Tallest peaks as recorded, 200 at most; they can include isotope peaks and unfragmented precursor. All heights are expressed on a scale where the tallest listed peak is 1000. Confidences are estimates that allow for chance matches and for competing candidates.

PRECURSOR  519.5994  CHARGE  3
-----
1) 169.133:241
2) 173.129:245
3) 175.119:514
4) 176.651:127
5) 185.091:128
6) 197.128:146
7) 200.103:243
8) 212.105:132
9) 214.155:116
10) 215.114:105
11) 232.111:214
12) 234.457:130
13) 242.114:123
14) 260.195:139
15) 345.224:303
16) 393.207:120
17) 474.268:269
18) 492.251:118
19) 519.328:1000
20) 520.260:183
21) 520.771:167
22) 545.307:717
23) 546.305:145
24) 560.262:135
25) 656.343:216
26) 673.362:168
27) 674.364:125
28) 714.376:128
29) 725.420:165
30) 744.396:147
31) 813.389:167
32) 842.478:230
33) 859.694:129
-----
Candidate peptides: {"AC[Carbamidomethyl]KPDIGAAQAELGR": "90%"}
Mods: carbamidomethylation on C2 | Elemental formula: C64H109N21O22S | Calculated monoisotopic mass: 1555.7777 Da | Precursor error: -0.8 ppm | Share of listed intensity explained: 41% | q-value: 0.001 | From protein: Exodeoxyribonuclease 7 large subunit (xseA, Q1LR02) | Precursor neutral mass: 1555.776 Da | Residues the ladder does not order: A1-A8, L13-G14
Peak identities: [(175.119, "y1"), (200.103, "internal-AQ"), (215.114, "y2-NH3"), (345.224, "y3"), (474.268, "y4"), (545.307, "y5"), (656.343, "y6-NH3"), (673.362, "y6"), (674.364, "y6 iso1"), (744.396, "y7"), (813.389, "b8")]

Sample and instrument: Species sampled: Cupriavidus metallidurans CH34. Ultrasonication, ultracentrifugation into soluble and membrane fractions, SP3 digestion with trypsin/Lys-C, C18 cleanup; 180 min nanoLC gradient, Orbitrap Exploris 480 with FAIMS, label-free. Enzymatic digestion was performed using trypsin. Measured on Orbitrap Exploris 480 (HCD).